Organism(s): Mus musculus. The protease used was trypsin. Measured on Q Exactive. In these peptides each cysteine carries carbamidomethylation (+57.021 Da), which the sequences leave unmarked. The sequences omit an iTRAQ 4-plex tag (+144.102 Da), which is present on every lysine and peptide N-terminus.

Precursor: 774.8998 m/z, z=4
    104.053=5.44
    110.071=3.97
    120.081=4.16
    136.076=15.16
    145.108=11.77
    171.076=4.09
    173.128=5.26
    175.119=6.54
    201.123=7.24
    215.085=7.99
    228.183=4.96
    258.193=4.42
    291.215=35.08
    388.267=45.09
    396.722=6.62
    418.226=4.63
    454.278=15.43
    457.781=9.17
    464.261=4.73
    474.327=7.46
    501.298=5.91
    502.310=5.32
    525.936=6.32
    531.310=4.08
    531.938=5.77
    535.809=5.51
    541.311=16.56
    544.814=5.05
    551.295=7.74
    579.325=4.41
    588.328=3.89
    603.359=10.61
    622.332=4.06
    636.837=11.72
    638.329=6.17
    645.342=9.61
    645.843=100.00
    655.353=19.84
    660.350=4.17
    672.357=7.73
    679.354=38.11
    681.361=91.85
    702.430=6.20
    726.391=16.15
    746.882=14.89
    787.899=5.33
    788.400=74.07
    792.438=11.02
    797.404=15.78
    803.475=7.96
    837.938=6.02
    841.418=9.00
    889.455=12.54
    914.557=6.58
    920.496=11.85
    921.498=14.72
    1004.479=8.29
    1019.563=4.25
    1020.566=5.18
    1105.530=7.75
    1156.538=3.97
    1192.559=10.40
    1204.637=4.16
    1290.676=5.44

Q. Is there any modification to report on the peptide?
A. Negative.

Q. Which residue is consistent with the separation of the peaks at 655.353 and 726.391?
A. With a residue mass of 71.037, alanine (A) matches the gap of 71.038.

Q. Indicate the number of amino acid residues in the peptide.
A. Peptide length = 25 residues.

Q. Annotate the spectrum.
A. 645.843 (b10^2), 681.361 (b11^2), 788.400 (b13-H2O^2), 291.215 (y1), 655.353 (y4), 541.311 (y3), 726.391 (y5), 797.404 (b13^2), 454.278 (y2), 136.076 (immonium Y), 746.882 (b12^2), 889.455 (y6), 145.108 (cleaved tag), 636.837 (b10-H2O^2), 1192.559 (y9), 457.781 (b6^2), 1004.479 (y7), 1105.530 (y8), 672.357 (b11-H2O^2), 474.327 (b2), 201.123 (internal-TV), 914.557 (b6), 638.329 (y4-NH3), 837.938 (b14-H2O^2), 501.298 (b7^2), 535.809 (b8-H2O^2), 1290.676 (b10), 104.053 (immonium M), 173.128 (internal-TV-CO), 544.814 (b8^2), 579.325 (b9-H2O^2), 1156.538 (y20^2), 588.328 (b9^2)

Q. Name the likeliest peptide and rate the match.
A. GKPTLESSSDAMTVVLSTDYANSYK [0.99]

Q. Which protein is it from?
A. CUB and zona pellucida-like domain-containing protein 1 (Cuzd1, P70412), residues 232 to 256.

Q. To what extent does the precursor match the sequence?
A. The deviation from the calculated m/z of 774.8997 is +0.1 ppm.